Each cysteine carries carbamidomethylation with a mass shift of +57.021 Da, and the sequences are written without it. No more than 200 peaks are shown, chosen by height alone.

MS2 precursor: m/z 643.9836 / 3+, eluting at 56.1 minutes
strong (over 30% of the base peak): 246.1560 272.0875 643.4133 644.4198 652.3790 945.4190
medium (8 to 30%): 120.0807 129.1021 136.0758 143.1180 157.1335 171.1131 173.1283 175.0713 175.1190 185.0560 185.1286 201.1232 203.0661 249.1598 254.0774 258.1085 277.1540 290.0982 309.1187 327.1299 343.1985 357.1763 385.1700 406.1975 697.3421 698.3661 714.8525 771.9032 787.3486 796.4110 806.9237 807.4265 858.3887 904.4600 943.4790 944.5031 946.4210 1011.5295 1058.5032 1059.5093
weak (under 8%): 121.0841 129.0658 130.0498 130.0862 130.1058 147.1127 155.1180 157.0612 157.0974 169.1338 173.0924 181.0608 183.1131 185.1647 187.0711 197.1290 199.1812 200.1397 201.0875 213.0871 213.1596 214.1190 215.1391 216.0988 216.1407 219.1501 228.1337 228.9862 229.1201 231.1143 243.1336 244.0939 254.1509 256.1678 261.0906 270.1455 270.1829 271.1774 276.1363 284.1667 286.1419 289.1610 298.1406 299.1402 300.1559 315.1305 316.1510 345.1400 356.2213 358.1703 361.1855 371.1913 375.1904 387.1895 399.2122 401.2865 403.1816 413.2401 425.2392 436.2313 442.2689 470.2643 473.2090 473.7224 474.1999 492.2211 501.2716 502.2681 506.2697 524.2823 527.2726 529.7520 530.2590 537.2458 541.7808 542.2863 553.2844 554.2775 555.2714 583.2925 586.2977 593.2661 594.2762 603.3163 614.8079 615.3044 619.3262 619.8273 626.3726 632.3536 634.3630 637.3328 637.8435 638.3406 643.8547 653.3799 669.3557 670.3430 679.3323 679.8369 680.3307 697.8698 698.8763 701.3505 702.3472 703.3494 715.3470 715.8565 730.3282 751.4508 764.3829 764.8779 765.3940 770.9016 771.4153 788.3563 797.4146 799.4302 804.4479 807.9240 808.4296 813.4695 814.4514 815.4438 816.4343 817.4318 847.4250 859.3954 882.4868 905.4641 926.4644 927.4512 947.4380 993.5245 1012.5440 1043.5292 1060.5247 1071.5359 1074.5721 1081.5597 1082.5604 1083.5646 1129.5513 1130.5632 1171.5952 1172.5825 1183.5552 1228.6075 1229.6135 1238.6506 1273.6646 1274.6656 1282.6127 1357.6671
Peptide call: DSSIVAEGLISAGHTMDAR (confidence 0.99)
Molecular formula: C79H132N24O30S
Calculated monoisotopic mass: 1928.9262 Da
Precursor mass error: +1.4 ppm
Observed mass: 1928.929 Da
Order not fixed by the main ion series: D1-S2
Interpreted peaks: 175.0713 -> a2, 175.1190 -> y1, 185.0560 -> b2-H2O, 203.0661 -> b2, 216.0988 -> internal SAG, 246.1560 -> y2, 258.1085 -> internal AEG, 272.0875 -> b3-H2O, 290.0982 -> b3, 300.1559 -> internal VAE, 357.1763 -> internal VAEG, 361.1855 -> y3, 371.1913 -> internal AEGL, 385.1700 -> b4-H2O, 403.1816 -> b4, 413.2401 -> internal IVAE, 473.2090 -> y9^2+, 492.2211 -> y4, 529.7520 -> y10^2+, 555.2714 -> b6-H2O, 586.2977 -> y11^2+, 593.2661 -> y5, 614.8079 -> y12^2+, 615.3044 -> y12^2+ isotope, 679.3323 -> y13^2+, 679.8369 -> y13^2+ isotope, 714.8525 -> y14^2+, 730.3282 -> y6, 764.3829 -> y15^2+, 764.8779 -> y15^2+ isotope, 787.3486 -> y7, 788.3563 -> y7 isotope, 858.3887 -> y8, 859.3954 -> y8 isotope, 945.4190 -> y9, 946.4210 -> y9 isotope, 1058.5032 -> y10, 1059.5093 -> y10 isotope, 1171.5952 -> y11, 1228.6075 -> y12, 1229.6135 -> y12 isotope

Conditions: Sample details: organism: Metallosphaera javensis and Candidatus Micrarchaeota ARM-1; material: whole cells; treatment: co-culture with symbiont ARM-1. Digestion of the proteins employed trypsin. Tandem mass spectra were obtained on Orbitrap Exploris 480 by means of HCD fragmentation.